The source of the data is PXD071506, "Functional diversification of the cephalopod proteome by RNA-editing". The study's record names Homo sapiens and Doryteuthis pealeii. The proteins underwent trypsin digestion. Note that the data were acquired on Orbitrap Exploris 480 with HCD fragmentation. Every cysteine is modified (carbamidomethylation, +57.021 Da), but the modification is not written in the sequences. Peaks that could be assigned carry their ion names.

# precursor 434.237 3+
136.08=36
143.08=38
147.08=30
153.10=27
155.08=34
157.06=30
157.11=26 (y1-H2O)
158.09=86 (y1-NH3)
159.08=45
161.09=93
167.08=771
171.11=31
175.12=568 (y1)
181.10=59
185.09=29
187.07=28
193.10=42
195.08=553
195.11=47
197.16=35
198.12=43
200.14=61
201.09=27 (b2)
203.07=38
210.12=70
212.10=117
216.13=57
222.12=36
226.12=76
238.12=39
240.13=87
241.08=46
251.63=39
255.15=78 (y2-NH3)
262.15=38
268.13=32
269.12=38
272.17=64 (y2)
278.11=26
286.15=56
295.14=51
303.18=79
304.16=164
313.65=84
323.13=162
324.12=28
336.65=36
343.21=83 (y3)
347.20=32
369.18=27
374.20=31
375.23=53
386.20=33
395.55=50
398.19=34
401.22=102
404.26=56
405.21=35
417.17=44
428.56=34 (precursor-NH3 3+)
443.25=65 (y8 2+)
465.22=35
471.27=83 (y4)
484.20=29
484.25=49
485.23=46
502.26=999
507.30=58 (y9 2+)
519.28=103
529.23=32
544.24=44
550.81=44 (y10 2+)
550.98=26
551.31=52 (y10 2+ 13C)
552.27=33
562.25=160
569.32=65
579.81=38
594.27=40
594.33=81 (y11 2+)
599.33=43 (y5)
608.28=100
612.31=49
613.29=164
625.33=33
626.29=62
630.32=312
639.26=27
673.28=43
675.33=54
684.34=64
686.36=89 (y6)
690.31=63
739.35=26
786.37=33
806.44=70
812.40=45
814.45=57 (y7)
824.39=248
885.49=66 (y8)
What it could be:
1. [+42.0106]-ASSKAKSQQAPR 99%
Calculated monoisotopic mass: 1299.6895 Da
Source protein: Sodium/potassium-transporting ATPase subunit alpha (A4LAB2)